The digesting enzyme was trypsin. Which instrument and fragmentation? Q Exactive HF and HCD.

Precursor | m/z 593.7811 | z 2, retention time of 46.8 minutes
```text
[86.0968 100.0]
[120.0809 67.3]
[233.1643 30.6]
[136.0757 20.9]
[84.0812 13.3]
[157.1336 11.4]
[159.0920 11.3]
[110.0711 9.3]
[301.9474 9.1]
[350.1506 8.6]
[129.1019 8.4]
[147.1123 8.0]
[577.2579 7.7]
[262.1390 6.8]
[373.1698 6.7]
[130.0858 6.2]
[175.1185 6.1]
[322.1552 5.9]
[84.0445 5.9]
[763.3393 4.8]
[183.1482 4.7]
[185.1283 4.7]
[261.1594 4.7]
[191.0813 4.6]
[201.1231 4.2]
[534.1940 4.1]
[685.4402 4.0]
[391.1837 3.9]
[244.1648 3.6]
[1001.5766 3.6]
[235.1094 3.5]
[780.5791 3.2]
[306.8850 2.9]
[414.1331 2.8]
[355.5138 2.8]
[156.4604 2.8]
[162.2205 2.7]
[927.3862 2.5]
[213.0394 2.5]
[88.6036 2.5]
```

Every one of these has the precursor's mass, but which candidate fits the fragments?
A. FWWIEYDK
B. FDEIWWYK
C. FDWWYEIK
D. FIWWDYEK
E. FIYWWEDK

Best fit: E

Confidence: confident, 99%
Labelled peaks:
86.0968: immonium L/I
120.0809: immonium F
233.1643: a2+
136.0757: immonium Y
84.0812: immonium K-NH3
159.0920: immonium W
350.1506: internal-YW
129.1019: y1-H2O+
147.1123: y1+
577.2579: y4+
262.1390: y2+
373.1698: y3-H2O+
130.0858: y1-NH3+
322.1552: internal-YW-CO
84.0445: immonium E-H2O
763.3393: y5+
261.1594: b2+
391.1837: y3+